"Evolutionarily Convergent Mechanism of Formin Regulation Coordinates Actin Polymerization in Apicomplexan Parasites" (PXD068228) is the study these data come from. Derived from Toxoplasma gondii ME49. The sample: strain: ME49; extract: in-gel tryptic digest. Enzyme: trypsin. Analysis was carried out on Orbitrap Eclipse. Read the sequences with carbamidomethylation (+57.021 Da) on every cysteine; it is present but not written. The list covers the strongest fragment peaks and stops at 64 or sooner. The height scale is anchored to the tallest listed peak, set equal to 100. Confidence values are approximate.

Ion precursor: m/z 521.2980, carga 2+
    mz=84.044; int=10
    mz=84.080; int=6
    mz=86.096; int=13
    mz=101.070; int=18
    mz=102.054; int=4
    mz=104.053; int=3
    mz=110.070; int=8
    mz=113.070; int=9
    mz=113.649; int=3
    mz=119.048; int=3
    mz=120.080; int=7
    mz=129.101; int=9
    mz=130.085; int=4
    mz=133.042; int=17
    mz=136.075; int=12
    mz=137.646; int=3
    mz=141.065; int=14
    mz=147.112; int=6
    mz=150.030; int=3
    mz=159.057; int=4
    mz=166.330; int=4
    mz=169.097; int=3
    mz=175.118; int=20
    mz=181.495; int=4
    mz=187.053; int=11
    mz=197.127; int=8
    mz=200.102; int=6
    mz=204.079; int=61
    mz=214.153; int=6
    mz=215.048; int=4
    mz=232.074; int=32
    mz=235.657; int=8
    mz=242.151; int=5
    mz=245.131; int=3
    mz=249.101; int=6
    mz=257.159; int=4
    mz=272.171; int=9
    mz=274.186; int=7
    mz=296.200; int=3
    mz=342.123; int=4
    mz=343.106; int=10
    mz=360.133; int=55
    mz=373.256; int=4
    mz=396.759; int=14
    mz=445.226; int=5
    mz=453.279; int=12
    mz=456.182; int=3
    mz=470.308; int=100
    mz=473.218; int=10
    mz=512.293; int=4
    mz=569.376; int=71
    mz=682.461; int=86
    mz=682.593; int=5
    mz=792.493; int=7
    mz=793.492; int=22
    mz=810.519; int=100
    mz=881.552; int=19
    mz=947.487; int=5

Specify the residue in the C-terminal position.
Arginine, i.e. R.

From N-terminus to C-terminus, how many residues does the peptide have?
The peptide is 9 residues long.

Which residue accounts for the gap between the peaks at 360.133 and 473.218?
Observed 113.085, residue mass 113.084, matched to leucine or isoleucine (L/I).

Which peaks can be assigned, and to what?
175.118  y1 +R
274.186  y2 +V
373.256  y3 +V
470.308  y4 +P
235.657  y4(2+)
569.376  y5 +V
682.461  y6 +I
810.519  y7 +Q
881.552  y8 +A
232.074  b2 +CA
360.133  b3 +Q
473.218  b4 +I
257.159  y2-NH3
453.279  y4-NH3
793.492  y7-NH3
342.123  b3-H2O
343.106  b3-NH3
133.042  a1
204.079  a2
512.293  precursor-H2O(2+)
197.127  internal VP
200.102  internal AQ
214.153  internal QI-CO
242.151  internal QI
84.044  imm. Q-NH3
86.096  imm. L/I
101.070  imm. Q

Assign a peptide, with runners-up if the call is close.
1. CAQIVPVVR: 99%

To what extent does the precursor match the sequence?
Theory gives m/z 521.2973; the error is then +1.3 ppm.

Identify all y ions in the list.
y1, y2, y3, y4, y5, y6, y7 and y8.

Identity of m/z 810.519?
m/z 810.519: y7, the last 7 residues (QIVPVVR), charge 1+.

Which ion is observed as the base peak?
You are looking at y7 at m/z 810.519, which corresponds to the last 7 residues (QIVPVVR), charge 1+.